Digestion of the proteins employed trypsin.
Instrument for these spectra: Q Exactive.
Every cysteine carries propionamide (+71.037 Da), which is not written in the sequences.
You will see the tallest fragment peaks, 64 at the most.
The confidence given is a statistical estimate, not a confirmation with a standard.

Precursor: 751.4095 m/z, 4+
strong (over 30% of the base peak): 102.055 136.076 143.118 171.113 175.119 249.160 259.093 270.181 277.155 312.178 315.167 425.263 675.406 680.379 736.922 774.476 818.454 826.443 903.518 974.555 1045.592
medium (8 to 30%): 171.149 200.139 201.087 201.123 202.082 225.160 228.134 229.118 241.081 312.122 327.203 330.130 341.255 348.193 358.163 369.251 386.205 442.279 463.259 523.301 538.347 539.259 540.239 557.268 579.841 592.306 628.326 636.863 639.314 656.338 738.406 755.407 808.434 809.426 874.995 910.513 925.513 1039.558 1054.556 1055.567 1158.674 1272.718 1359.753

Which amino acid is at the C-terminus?
R, arginine.

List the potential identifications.
1. VAVVGGGNTAVEEALYLSNIAAEVHLIHR (99%)

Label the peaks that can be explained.
171.11 (b2) | 1045.59 (y9) | 270.18 (b3) | 136.08 (immonium Y) | 680.38 (y12²⁺) | 818.45 (y14²⁺) | 675.41 (y5) | 974.56 (y8) | 736.92 (y13²⁺) | 312.18 (y2) | 175.12 (y1) | 249.16 (int. LY-CO) | 259.09 (int. EE) | 102.06 (immonium E) | 425.26 (y3) | 903.52 (y7) | 826.44 (b10) | 143.12 (a2) | 277.16 (int. LY) | 315.17 (int. LSN) | 774.48 (y6) | 202.08 (int. SN) | 538.35 (y4) | 1359.75 (y12) | 523.30 (y9²⁺) | 369.25 (b4) | 636.86 (y11²⁺) | 875.00 (y15²⁺) | 229.12 (int. VE) | 925.51 (b11) | 330.13 (int. EEA) | 755.41 (b9) | 241.08 (int. EE-H2O) | 341.26 (a4) | 1158.67 (y10) | 1055.57 (b12 M+1) | 200.14 (int. NI-CO) | 358.16 (int. VEE) | 808.43 (b10-H2O) | 910.51 (y16²⁺) | 1272.72 (y11) | 579.84 (y10²⁺) | 228.13 (int. NI) | 201.12 (int. LS) | 1054.56 (b12) | 1039.56 (y18²⁺) | 201.09 (int. EA) | 327.20 (int. AVVG) | 312.12 (int. EEA-H2O) | 348.19 (int. ALY) | 386.21 (int. NTAV)

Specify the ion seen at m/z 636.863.
That's y11²⁺ at m/z 636.863, in other words the last 11 residues (NIAAEVHLIHR), charge 2+.

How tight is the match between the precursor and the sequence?
Calc. m/z 751.4069, error +3.5 ppm.